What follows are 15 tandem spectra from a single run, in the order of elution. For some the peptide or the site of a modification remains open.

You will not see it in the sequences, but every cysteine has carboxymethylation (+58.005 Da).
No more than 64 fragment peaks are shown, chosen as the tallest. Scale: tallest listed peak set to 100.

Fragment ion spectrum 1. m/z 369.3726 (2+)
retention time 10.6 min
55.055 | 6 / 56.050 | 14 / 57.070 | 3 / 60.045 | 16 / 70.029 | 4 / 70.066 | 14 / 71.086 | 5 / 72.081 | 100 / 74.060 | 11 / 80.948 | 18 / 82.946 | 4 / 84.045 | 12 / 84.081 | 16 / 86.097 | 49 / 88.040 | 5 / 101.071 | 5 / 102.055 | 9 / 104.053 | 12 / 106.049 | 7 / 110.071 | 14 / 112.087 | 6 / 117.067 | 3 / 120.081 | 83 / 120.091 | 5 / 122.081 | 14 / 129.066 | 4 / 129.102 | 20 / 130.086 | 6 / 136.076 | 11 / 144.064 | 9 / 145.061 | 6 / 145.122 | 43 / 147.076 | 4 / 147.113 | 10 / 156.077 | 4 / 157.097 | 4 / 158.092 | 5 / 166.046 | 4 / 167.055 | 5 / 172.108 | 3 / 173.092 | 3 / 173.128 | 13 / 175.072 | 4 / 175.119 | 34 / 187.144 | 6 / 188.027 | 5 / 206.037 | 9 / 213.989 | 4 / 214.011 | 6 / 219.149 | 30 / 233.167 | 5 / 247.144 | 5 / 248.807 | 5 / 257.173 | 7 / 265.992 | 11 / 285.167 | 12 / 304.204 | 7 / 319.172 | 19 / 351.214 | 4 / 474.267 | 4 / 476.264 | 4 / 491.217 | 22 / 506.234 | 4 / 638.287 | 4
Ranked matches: unidentified

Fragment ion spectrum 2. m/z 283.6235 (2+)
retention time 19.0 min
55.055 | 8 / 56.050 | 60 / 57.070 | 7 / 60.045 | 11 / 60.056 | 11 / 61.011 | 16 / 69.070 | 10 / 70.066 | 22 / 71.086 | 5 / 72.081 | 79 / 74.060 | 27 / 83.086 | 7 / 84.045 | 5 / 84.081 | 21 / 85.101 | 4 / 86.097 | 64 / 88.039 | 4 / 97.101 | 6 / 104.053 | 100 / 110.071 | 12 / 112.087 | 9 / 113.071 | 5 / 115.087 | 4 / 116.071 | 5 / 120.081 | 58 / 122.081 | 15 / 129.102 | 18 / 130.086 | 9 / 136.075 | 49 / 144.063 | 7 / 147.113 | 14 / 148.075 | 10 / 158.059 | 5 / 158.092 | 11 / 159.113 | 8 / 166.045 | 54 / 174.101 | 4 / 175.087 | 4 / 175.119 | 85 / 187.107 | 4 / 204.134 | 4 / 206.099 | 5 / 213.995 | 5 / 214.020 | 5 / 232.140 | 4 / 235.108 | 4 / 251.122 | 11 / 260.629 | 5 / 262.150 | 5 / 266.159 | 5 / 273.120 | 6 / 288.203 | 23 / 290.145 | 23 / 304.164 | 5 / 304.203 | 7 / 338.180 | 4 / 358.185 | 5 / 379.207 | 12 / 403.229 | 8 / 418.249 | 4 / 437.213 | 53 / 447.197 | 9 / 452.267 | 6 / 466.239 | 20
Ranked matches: no confident match

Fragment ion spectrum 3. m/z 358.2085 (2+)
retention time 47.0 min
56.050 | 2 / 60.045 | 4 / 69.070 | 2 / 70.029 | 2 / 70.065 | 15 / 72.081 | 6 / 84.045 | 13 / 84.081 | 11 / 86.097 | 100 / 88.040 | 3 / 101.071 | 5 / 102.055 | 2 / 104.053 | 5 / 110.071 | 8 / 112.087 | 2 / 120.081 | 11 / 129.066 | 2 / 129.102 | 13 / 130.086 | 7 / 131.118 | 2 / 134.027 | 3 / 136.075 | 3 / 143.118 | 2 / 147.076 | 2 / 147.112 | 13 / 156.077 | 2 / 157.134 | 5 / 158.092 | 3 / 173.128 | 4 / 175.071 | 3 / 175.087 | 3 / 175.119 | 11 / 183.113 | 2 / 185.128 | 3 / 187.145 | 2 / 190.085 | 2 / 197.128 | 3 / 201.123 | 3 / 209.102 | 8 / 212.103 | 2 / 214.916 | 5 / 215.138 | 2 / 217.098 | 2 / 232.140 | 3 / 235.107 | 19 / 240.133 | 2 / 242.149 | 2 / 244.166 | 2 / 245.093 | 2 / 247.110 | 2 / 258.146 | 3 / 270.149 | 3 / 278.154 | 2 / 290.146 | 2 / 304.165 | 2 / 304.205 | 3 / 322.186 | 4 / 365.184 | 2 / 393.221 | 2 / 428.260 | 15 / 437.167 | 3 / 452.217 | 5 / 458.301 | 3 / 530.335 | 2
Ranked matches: no reliable match

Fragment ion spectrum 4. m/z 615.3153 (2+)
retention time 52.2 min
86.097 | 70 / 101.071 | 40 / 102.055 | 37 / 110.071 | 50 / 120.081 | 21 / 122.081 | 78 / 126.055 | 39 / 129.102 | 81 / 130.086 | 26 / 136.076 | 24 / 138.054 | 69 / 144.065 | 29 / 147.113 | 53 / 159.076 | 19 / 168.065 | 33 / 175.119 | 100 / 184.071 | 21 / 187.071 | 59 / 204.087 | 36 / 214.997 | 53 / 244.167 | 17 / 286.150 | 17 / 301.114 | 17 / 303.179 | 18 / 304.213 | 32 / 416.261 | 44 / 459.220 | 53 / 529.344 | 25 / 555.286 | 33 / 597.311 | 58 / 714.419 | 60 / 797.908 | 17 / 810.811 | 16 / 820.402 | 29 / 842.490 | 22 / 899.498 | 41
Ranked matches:
  GSGEGQGQILQR | very high
What each peak is: L/I immonium at 86.097, Q immonium at 101.071, E immonium at 102.055, y1+ at 175.119, b3-H2O+ at 184.071, y2-NH3+ at 286.150, y2+ at 303.179, y3+ at 416.261, y4+ at 529.344, y6+ at 714.419, y7+ at 842.490, y8+ at 899.498

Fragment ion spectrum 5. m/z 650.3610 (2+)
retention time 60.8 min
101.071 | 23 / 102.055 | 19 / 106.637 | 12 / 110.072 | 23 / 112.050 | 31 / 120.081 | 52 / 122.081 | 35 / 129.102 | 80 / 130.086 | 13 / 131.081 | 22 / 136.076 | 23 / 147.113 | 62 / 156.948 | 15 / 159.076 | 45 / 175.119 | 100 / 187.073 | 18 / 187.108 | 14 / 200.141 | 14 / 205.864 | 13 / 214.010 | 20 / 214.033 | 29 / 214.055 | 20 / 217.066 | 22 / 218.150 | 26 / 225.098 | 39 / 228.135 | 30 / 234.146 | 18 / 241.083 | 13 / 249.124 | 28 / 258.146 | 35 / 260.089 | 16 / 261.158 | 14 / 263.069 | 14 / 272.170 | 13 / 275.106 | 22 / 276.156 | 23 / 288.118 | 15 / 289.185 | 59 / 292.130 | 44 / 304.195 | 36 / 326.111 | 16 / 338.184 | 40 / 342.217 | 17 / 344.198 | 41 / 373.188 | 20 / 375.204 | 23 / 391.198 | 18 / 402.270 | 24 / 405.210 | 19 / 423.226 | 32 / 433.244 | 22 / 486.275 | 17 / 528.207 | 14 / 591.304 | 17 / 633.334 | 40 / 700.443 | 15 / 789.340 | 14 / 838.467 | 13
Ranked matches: no reliable match

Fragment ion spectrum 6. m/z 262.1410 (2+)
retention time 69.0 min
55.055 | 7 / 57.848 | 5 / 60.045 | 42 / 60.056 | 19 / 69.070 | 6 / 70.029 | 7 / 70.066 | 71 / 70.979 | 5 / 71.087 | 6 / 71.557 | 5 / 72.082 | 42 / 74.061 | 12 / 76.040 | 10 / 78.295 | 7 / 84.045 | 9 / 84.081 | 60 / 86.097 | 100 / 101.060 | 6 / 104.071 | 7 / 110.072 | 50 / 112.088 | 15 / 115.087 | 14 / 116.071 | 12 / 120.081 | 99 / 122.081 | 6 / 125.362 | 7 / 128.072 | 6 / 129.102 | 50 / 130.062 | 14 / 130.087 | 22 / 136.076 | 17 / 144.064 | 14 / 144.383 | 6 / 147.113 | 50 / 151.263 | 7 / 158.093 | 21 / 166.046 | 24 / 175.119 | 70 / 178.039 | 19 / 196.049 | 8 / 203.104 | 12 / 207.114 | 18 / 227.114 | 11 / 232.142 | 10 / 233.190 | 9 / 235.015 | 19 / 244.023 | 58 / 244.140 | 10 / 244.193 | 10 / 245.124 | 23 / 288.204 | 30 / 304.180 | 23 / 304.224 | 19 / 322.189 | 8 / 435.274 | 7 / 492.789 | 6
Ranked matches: unidentified

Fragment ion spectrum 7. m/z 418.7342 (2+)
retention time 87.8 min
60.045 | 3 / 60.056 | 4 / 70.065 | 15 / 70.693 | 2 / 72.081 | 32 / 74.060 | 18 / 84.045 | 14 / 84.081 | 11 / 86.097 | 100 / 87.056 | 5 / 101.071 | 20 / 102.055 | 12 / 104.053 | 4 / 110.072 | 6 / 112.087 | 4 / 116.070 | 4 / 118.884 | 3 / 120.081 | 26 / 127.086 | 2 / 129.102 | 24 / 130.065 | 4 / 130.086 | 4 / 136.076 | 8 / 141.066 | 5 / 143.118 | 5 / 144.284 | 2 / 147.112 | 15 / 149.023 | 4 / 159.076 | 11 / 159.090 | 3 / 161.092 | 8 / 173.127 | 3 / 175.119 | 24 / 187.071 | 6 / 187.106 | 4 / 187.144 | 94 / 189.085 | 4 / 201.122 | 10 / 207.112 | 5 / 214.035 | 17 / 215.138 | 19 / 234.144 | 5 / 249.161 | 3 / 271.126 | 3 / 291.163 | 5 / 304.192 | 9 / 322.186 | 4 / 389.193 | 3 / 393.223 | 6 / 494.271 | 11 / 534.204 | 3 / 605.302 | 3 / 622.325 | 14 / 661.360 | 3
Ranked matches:
  TIQTAFR | high
What each peak is: a1+ at 74.060, Q-NH3 immonium at 84.045, L/I immonium at 86.097, Q immonium at 101.071, R-NH3 immonium at 112.087, F immonium at 120.081, y1+ at 175.119, a2+ at 187.144, b2+ at 215.138, y2+ at 322.186, y3+ at 393.223, y4+ at 494.271, y5-NH3+ at 605.302, y5+ at 622.325

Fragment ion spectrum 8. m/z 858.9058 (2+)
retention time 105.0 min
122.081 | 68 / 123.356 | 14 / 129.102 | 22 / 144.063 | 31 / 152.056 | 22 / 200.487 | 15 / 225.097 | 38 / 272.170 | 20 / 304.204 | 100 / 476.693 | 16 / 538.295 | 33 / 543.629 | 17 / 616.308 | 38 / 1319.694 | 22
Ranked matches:
  HSFDTKDGLVPCSPR | low
What each peak is: b2+ at 225.097, y2+ at 272.170

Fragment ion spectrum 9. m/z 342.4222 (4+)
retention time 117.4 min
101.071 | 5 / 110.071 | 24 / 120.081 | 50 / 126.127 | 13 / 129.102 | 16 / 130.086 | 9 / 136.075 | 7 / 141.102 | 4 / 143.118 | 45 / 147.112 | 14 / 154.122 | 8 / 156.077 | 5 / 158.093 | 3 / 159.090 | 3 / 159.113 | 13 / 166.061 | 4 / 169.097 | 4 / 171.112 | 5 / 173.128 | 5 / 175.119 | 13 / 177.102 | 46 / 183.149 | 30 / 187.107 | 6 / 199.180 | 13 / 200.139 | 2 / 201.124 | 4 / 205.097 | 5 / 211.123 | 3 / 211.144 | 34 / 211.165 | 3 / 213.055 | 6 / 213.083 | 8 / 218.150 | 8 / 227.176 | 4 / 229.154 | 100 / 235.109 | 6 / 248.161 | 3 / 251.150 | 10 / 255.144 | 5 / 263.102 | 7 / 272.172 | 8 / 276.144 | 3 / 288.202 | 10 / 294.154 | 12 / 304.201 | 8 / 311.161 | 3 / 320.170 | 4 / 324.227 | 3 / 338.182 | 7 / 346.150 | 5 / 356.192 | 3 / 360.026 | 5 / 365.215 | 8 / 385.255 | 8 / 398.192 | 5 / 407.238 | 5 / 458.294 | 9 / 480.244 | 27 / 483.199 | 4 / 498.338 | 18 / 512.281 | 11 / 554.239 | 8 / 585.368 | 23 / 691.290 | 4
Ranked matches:
  LHSLQPHACFR | very high
What each peak is: Q immonium at 101.071, H immonium at 110.071, F immonium at 120.081, y1-NH3+ at 158.093, y1+ at 175.119, b2+ at 251.150, b3-H2O+ at 320.170, b3+ at 338.182, y5++ at 346.150, b10+++ at 398.192, y3+ at 483.199, y4+ at 554.239, y5+ at 691.290

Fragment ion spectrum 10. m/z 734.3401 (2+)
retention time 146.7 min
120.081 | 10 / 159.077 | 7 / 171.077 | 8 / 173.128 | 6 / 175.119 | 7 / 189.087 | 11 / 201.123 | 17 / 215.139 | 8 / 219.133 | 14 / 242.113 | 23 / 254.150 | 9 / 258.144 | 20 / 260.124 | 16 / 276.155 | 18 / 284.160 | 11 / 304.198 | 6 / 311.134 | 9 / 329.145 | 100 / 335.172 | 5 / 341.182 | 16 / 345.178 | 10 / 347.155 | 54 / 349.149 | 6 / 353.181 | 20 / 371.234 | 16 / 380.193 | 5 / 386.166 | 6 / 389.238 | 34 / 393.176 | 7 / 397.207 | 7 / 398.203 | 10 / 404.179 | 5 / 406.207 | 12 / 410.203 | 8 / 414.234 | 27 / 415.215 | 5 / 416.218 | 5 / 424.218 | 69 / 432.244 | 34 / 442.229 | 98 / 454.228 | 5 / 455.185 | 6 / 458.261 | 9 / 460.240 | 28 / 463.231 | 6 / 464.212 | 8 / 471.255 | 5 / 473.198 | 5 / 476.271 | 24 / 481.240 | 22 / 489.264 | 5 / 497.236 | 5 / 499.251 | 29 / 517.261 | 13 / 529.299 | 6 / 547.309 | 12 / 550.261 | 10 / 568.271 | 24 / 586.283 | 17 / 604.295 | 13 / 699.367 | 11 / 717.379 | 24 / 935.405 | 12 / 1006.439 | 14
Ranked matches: unknown

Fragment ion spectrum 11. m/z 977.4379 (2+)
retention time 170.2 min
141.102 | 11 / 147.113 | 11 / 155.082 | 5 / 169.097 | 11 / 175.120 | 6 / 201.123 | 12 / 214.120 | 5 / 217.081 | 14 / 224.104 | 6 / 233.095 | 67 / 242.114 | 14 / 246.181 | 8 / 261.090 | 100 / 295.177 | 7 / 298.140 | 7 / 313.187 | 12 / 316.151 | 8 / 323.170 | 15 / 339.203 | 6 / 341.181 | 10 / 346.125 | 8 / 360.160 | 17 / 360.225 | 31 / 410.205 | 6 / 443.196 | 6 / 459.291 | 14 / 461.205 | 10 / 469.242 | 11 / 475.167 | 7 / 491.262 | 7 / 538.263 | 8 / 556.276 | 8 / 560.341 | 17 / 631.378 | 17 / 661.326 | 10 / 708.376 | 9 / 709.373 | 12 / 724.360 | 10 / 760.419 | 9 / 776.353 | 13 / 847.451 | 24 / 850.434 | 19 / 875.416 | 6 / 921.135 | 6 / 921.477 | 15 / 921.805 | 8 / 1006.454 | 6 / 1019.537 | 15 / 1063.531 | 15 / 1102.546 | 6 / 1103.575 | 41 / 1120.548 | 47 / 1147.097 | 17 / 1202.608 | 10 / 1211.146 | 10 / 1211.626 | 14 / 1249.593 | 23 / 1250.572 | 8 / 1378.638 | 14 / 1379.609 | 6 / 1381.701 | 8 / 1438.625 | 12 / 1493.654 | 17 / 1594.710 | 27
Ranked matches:
  CVVTDEEGSESEATVNVK | very high
What each peak is: y1+ at 147.113, int(VT) at 201.123, int(VN) at 214.120, int(TD) at 217.081, a2+ at 233.095, y2+ at 246.181, b2+ at 261.090, int(VTD-H2O) at 298.140, int(VNV) at 313.187, int(VTD) at 316.151, int(TDE) at 346.125, b3+ at 360.160, y3+ at 360.225, b4-H2O+ at 443.196, y4+ at 459.291, b4+ at 461.205, int(TDEE) at 475.167, y5+ at 560.341, y6+ at 631.378, y7+ at 760.419, y8+ at 847.451, y10+ at 1063.531, y11-H2O+ at 1102.546, y11+ at 1120.548, y12+ at 1249.593, y13+ at 1378.638, y14+ at 1493.654, y15+ at 1594.710

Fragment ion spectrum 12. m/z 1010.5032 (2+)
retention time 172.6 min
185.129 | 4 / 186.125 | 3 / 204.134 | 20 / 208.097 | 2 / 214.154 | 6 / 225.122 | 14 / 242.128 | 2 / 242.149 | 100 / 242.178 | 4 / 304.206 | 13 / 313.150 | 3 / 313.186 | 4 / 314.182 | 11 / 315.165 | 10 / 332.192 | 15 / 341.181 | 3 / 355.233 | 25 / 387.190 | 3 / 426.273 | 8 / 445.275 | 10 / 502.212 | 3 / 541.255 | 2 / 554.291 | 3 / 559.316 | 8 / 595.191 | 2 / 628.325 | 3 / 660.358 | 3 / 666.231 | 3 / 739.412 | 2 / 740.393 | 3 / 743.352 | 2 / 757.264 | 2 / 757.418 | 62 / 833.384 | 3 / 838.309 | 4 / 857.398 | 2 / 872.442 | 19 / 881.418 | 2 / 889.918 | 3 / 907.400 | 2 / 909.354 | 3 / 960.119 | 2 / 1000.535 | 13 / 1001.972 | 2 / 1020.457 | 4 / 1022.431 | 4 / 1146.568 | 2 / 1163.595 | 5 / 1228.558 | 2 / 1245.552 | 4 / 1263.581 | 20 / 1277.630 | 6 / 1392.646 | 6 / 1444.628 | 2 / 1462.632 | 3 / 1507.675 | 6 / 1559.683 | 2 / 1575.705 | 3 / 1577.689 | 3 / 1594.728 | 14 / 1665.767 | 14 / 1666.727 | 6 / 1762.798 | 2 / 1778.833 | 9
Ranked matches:
  LQIASDDNYKDPTNLQGK | very high
What each peak is: int(IA) at 185.129, y2+ at 204.134, a2+ at 214.154, b2-NH3+ at 225.122, b2+ at 242.149, int(PTN) at 313.150, int(QIA) at 313.186, y3-H2O+ at 314.182, y3-NH3+ at 315.165, y3+ at 332.192, int(KDP) at 341.181, b3+ at 355.233, b4+ at 426.273, y4+ at 445.275, int(PTNLQ) at 554.291, y5+ at 559.316, b6+ at 628.325, y6+ at 660.358, y7-H2O+ at 739.412, y7-NH3+ at 740.393, b7+ at 743.352, y7+ at 757.418, y15++ at 833.384, b8+ at 857.398, y8+ at 872.442, y16-NH3++ at 881.418, y16++ at 889.918, y9+ at 1000.535, p-NH3++ at 1001.972, b9+ at 1020.457, y10-NH3+ at 1146.568, y10+ at 1163.595, b11-H2O+ at 1245.552, b11+ at 1263.581, y11+ at 1277.630, y12+ at 1392.646, b13-NH3+ at 1444.628, y13+ at 1507.675, b14+ at 1575.705, y14-NH3+ at 1577.689, y14+ at 1594.728, y15+ at 1665.767, y16+ at 1778.833

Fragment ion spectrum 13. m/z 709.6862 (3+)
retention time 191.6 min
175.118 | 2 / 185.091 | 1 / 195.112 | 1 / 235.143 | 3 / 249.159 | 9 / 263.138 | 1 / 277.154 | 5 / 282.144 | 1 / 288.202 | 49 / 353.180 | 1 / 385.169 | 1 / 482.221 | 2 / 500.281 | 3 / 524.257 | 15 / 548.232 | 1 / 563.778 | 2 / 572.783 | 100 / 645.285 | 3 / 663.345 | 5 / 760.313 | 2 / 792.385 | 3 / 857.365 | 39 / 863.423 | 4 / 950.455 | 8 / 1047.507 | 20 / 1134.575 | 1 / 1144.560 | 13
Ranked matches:
  YVISETYHPLEGNSVYQK | low
What each peak is: a2+ at 235.143, b2+ at 263.138, y10+ at 1134.575

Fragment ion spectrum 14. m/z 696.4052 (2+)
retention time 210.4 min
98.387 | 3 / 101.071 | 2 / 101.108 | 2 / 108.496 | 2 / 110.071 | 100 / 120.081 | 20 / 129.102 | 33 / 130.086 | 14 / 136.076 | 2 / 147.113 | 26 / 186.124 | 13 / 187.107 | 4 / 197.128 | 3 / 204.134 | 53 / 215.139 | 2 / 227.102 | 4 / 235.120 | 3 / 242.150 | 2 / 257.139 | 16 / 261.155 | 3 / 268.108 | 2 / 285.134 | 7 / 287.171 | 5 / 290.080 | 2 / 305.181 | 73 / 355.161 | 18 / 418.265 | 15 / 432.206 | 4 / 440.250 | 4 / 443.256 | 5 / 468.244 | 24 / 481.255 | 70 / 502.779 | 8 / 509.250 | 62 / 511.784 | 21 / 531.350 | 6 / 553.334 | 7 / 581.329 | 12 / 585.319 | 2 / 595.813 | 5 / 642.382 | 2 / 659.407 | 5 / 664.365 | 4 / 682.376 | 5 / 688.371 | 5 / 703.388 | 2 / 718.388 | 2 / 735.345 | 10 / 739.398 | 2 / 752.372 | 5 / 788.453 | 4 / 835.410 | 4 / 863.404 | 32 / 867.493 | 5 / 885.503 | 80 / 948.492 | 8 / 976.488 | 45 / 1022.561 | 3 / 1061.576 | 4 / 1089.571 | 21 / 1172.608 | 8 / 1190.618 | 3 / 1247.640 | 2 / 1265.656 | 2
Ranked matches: unidentified

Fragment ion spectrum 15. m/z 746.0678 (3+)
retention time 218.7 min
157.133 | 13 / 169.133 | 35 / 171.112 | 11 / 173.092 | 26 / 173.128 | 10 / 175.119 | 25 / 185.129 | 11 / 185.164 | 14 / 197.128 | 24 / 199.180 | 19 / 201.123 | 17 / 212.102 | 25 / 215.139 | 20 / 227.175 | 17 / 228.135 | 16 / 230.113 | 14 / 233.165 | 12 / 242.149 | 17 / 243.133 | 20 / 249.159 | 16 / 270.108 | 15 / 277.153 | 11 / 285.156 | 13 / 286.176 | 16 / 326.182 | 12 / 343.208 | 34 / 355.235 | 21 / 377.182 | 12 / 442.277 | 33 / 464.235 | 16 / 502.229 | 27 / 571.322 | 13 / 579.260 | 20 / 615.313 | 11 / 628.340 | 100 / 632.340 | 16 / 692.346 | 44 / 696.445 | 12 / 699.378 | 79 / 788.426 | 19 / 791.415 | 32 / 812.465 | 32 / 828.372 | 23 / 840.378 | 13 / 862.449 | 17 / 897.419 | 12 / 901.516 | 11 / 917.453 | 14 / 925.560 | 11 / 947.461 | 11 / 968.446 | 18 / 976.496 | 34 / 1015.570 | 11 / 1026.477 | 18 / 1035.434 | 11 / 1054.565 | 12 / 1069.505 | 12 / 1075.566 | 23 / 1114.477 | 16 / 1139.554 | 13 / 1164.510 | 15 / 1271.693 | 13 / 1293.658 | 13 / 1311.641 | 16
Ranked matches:
  TALPTPGSSAGELELLAGEVPAR | very high
What each peak is: b2+ at 173.092, y1+ at 175.119, int(LAG) at 242.149, b3+ at 286.176, y3-NH3+ at 326.182, y3+ at 343.208, int(LLAG) at 355.235, y4+ at 442.277, y5+ at 571.322, y6+ at 628.340, y7+ at 699.378, y16-NH3++ at 791.415, y8+ at 812.465, b14+ at 1311.641

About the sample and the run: Species listed for the study: Callithrix jacchus and Mus musculus. Sample conditions: health: normal; time: adult; extract: postsynaptic density fraction. Enzyme used for proteolysis: trypsin. Acquired on Q Exactive HF-X with HCD.